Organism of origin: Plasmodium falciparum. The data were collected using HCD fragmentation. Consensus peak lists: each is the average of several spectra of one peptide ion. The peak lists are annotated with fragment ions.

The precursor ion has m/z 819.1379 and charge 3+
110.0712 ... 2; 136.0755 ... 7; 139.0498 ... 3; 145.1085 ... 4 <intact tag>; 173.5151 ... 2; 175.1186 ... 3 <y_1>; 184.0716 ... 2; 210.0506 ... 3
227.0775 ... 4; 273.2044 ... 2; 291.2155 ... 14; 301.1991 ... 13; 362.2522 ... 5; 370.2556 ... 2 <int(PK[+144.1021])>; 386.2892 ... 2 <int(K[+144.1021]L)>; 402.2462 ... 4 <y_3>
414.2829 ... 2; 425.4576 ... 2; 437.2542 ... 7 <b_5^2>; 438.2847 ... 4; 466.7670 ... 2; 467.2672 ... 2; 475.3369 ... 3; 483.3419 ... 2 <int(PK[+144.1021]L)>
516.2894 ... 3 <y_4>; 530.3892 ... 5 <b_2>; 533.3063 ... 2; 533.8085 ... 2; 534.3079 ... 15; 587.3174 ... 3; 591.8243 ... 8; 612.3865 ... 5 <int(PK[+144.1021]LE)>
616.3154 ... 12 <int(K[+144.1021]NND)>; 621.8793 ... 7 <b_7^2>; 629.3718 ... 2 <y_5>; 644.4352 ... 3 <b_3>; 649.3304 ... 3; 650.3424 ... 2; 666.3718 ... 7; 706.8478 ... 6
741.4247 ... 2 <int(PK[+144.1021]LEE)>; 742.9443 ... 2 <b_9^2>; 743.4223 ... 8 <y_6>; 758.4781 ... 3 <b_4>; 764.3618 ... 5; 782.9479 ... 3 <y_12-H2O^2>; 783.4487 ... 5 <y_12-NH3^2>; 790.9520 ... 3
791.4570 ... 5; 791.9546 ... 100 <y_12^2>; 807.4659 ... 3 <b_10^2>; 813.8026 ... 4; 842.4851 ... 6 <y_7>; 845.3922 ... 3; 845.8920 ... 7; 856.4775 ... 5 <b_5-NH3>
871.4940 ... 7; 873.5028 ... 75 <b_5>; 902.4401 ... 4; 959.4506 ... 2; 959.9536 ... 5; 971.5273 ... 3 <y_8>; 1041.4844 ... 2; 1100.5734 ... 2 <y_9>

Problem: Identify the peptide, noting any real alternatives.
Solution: [+144.1021]-IK[+144.1021]NNDPK[+144.1021]LEEVNLNNIR, probability 99%

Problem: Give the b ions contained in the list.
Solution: b2, b3, b4, b5, b7, b9 and b10.

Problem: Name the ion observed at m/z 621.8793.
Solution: m/z 621.8793: b_7^2, the first 7 residues (IKNNDPK), charge 2+.

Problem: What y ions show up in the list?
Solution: y1, y3, y4, y5, y6, y7, y8, y9 and y12.